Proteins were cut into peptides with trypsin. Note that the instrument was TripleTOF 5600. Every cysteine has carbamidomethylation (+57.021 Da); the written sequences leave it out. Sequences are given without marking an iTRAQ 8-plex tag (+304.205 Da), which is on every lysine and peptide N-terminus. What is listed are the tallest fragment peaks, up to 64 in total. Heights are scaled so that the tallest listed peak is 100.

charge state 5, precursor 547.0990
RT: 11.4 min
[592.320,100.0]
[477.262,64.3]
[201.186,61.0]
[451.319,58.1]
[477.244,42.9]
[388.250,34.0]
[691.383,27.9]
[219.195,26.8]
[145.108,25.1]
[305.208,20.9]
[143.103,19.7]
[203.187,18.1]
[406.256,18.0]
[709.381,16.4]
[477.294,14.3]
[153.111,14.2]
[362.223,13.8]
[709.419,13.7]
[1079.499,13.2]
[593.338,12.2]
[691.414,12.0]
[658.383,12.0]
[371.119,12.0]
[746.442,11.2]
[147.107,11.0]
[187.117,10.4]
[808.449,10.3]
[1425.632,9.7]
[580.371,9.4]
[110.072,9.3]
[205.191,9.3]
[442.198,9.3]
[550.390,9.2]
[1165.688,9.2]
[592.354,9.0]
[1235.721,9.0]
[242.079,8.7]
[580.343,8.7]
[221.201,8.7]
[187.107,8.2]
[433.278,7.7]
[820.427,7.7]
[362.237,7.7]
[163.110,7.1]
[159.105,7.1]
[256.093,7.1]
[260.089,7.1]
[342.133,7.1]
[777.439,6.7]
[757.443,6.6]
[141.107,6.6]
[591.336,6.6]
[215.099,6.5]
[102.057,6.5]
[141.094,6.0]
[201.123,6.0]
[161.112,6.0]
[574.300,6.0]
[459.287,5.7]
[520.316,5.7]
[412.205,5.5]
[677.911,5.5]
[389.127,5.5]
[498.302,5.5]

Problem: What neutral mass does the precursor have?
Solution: From (m/z − 1.00728) × 5 we get 2730.459 Da.

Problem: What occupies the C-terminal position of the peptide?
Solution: K, that is, lysine.

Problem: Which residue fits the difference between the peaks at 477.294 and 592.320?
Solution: For a gap of 115.026, the match is aspartate (D), with residue mass 115.027.

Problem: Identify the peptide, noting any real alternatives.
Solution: TADVEGSDVAQNKVEEK (very high)

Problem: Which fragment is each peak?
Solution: 451.32: y1, 580.37: y2, 677.91: y6(2+), 777.44: y8(2+), 406.26: b1, 477.29: b2, 592.32: b3, 691.38: b4, 820.43: b5, 1079.50: b8, 459.29: b2-H2O, 574.30: b3-H2O, 389.13: int EGSD, 746.44: int AQNK, 305.21: tag ion

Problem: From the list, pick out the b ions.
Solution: b1, b2, b3, b4, b5 and b8.